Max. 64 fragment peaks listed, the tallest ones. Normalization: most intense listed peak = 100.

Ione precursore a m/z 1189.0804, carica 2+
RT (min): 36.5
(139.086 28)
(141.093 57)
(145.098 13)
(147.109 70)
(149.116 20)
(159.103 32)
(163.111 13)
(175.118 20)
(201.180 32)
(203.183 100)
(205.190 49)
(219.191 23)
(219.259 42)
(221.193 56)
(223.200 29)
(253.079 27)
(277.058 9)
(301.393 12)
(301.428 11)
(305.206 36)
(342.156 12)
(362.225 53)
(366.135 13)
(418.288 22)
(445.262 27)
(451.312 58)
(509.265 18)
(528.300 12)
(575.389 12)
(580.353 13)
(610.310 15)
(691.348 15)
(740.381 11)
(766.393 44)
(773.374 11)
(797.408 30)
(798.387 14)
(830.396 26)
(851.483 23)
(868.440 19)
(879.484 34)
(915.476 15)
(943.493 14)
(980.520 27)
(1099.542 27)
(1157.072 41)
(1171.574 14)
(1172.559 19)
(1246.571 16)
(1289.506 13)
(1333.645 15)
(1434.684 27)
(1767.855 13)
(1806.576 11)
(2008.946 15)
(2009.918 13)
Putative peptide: [iTRAQ8plex]-GM[Oxidation]TYGITSFGSSAGC[Carbamidomethyl]EK[iTRAQ8plex] 99%
Precursor mass error: -3.7 ppm
Explained intensity: 34%
Neutral mass: 2376.146 Da
Order taken from the database: G10-S12
Peak identities: 451.312 -> y1, 580.353 -> y2, 740.381 -> y3, 797.408 -> y4, 868.440 -> y5, 1099.542 -> y8, 1246.571 -> y9, 1333.645 -> y10, 1434.684 -> y11, 1767.855 -> y14, 362.225 -> b1, 509.265 -> b2, 610.310 -> b3, 773.374 -> b4, 830.396 -> b5, 943.493 -> b6, 766.393 -> b5-64, 879.484 -> b6-64, 1157.072 -> parent-64^2+

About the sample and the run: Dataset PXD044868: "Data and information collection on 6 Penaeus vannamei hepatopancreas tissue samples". The sample was sourced from Penaeus vannamei. Hepatopancreas protein extraction, iTRAQ labelling of pooled subgroups (3 per group), LC-MS/MS on a Q Exactive HF. Sample conditions: material: hepatopancreas; treatment: white spot syndrome virus infection; time: 12 h post infection. Proteins were subjected to digestion with trypsin. Instrument used: Q Exactive HF.